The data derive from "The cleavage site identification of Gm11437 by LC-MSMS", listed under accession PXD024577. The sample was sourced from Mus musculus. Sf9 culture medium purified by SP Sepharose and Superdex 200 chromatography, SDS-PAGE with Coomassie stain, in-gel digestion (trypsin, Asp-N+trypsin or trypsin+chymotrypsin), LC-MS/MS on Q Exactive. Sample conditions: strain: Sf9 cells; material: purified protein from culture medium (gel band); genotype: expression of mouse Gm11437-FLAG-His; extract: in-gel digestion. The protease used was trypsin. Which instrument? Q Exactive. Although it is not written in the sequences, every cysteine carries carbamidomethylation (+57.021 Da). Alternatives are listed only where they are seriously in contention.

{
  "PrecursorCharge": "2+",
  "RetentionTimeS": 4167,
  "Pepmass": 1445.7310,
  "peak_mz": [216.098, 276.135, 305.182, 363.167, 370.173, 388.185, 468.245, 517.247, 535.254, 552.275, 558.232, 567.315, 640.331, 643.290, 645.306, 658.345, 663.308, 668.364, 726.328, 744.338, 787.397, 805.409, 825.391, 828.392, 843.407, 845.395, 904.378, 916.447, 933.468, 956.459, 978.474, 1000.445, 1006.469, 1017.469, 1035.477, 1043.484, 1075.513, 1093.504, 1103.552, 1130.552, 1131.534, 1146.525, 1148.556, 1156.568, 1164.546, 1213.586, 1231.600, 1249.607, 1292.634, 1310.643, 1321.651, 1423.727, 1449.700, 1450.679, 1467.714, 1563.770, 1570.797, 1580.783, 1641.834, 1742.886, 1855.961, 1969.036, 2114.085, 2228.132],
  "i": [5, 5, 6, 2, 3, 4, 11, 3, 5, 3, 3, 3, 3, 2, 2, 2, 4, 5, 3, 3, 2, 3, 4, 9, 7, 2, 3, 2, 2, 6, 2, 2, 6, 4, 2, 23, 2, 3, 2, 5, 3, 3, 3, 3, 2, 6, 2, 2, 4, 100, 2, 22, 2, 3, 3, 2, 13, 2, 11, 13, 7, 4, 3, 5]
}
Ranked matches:
  ATSQFQN[+0.9840]GSLLTAFLPGISQCTVYSAK [0.65]
  something else [0.35]
Measured neutral mass: 2889.447 Da
Ion assignments: y12 (1310.643) | y9 (1043.484) | y13 (1423.727) | y14 (1570.797) | y16 (1742.886) | y15 (1641.834) | y4 (468.245) | y7 (828.392) | y17 (1855.961) | y11 (1213.586) | y8 (956.459) | y3 (305.182) | y6 (668.364) | internal SQ (216.098) | b5 (535.254) | y21 (2228.132) | internal QF (276.135) | b11-H2O (1130.552) | b6 (663.308) | y12-H2O (1292.634) | b10-H2O (1017.469) | b4 (388.185) | y18 (1969.036) | y5 (567.315) | b9-H2O (904.378) | b11 (1148.556) | b14-NH3 (1450.679) | b11-NH3 (1131.534) | b5-H2O (517.247) | b4-H2O (370.173) | y10 (1156.568) | b14 (1467.714) | b6-H2O (645.306) | b10 (1035.477) | internal SQF (363.167) | b15-NH3 (1563.770) | b14-H2O (1449.700) | b12 (1249.607) | b15 (1580.783) | b12-H2O (1231.600) | internal PGISQC (643.290)